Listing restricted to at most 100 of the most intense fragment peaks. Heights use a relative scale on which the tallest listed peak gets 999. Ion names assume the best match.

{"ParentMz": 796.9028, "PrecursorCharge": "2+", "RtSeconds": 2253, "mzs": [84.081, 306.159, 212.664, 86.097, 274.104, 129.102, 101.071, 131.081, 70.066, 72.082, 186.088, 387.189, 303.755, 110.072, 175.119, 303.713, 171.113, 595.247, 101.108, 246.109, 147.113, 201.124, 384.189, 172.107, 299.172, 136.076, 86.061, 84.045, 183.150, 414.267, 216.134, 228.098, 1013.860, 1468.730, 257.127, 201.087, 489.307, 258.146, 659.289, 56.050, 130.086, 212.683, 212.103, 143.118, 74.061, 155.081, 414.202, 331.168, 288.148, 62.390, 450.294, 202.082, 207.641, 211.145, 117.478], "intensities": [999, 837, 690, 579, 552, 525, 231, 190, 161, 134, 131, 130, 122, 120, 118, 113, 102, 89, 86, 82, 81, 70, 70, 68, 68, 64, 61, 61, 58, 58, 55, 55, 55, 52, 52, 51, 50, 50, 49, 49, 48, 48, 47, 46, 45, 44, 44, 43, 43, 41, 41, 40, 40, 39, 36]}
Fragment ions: 175.119 is y1+ | 306.159 is y2+ | 595.247 is y5+ | 216.134 is b2+ | 288.148 is y2-H2O+ | 101.108 is a1+ | 258.146 is internal SGL | 299.172 is internal GLQ | 72.082 is imm. V | 84.045 is imm. Q-NH3 | 84.081 is imm. K-NH3 | 86.097 is imm. L/I | 101.071 is imm. Q
Matches:
1. KSGLQGISQVSSDMR (high)
Formula: C64H113N21O24S | Precursor mass error: -4.9 ppm | Intensity explained: 43% | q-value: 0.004 | Taxon: Fructobacillus tropaeoli | Neutral mass: 1591.791 Da | Residues whose order the peaks leave open: K1-S2, G3-V10, S11-D13

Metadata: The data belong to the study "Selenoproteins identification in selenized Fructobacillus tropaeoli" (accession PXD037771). Derived from Fructobacillus tropaeoli. The study examines how the lactic acid bacterium Fructobacillus tropaeoli CRL 2034 makes selenoproteins. Cells were grown with 0 or 5 ppm selenium, and their cell-free extracts were separated by size-exclusion chromatography with selenium detection by ICP-MS. The main selenium peak was then digested and analysed by shotgun proteomics. The sample: strain: CRL 2034; material: cell-free extract; medium: MRSf; time: 24 h growth; extract: size-exclusion chromatography selenium peak fraction, trypsin digest. Digested with trypsin. Acquired on Q Exactive HF with HCD.